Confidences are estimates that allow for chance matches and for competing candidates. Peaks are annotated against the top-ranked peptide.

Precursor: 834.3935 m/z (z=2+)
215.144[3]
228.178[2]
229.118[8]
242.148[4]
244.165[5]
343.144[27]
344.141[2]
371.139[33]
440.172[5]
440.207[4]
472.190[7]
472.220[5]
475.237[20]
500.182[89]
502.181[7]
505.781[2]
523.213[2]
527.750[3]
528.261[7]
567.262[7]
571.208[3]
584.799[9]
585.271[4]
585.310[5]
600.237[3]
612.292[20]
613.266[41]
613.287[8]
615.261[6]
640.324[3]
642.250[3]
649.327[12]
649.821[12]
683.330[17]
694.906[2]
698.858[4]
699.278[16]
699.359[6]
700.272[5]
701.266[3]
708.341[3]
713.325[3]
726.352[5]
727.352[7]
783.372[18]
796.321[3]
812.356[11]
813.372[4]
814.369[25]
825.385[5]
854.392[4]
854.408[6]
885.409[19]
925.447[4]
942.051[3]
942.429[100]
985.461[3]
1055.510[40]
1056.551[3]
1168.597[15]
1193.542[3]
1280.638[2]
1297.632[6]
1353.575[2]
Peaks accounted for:
int. VE: 229.118
int. LGA: 242.148
y2: 244.165
a4: 343.144
b4: 371.139
int. AHC(cam)A: 440.172
a5: 472.190
y4: 475.237
b5: 500.182
y10++: 528.261
y11++: 584.799
a6: 585.271
y5: 612.292
b6: 613.266
y12-H2O++: 640.324
y12++: 649.327
y6: 683.330
y13++: 698.858
y13++ isotope: 699.359
b7-H2O: 708.341
b7: 726.352
b8: 783.372
y7: 814.369
prec-H2O++: 825.385
b9: 854.408
y8: 885.409
y9: 942.429
y10: 1055.510
y11: 1168.597
b12: 1193.542
y12: 1297.632
b13: 1353.575
Candidate peptides:
  C(pyrocam)GAVELLGAMAHC(cam)APK: 0.70
  none of these: 0.30
Observed mass: 1666.772 Da

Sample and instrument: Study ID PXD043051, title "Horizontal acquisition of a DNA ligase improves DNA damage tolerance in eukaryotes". The sample material stems from Adineta vaga. Conditions of this sample: material: whole animal soluble protein extract. The protease used was trypsin. Instrument = timsTOF Pro.